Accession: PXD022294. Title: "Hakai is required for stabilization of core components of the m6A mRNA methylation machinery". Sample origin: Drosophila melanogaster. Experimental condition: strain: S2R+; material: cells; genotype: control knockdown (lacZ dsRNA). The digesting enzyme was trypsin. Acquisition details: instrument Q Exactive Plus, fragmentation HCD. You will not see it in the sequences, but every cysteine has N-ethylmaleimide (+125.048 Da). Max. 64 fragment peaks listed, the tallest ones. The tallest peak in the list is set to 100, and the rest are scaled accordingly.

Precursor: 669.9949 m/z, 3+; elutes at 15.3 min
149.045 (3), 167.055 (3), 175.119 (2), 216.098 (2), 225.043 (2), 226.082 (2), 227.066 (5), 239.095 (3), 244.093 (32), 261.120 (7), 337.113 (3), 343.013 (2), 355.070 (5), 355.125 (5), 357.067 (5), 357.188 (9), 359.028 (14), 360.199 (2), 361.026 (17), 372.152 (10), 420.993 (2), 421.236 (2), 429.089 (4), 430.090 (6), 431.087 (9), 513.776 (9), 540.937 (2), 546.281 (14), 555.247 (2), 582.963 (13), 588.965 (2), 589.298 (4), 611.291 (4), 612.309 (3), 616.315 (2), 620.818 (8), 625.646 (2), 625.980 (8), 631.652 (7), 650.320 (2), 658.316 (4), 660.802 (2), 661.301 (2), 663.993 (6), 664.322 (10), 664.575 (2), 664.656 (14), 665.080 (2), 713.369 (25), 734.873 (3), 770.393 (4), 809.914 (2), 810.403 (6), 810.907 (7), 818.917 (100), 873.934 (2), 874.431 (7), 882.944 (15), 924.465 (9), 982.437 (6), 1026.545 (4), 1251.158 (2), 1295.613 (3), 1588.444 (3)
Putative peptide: DQQPAGGRGDGQKPQQAGGR, probability 0.99
Modified residues: none; Theoretical neutral mass: 2006.9631 Da; Precursor mass error: -0.1 ppm; Protein's organism: Drosophila melanogaster; Measured neutral mass: 2006.963 Da; Residues the ladder does not order: G6-D10, G11-Q12, A17-G19
Assignments:
149.045 3 ?
167.055 3 ?
175.119 2 y1
216.098 2 a2
225.043 2 ?
226.082 2 b2-H2O
227.066 5 b2-NH3
239.095 3 ?
244.093 32 b2
261.120 7 ?
337.113 3 ?
343.013 2 ?
355.070 5 ?
355.125 5 b3-NH3
357.067 5 ?
357.188 9 y7++
359.028 14 ?
360.199 2 y4
361.026 17 ?
372.152 10 b3
420.993 2 ?
421.236 2 y8++
429.089 4 ?
430.090 6 ?
431.087 9 ?
513.776 9 y10++
540.937 2 ?
546.281 14 y17+++
555.247 2 ?
582.963 13 ?
588.965 2 y18+++
589.298 4 y18+++ iso1
611.291 4 ?
612.309 3 ?
616.315 2 y6
620.818 8 ?
625.646 2 ?
625.980 8 ?
631.652 7 y19+++
650.320 2 ?
658.316 4 ?
660.802 2 ?
661.301 2 ?
663.993 6 p-H2O+++
664.322 10 p-NH3+++
664.575 2 ?
664.656 14 p-NH3+++ iso1
665.080 2 ?
713.369 25 y7
734.873 3 y15++
770.393 4 y16++
809.914 2 y17-H2O++
810.403 6 y17-NH3++
810.907 7 y17-NH3++ iso1
818.917 100 y17++
873.934 2 y18-H2O++
874.431 7 y18-NH3++
882.944 15 y18++
924.465 9 ?
982.437 6 b10
1026.545 4 y10
1251.158 2 ?
1295.613 3 b13
1588.444 3 ?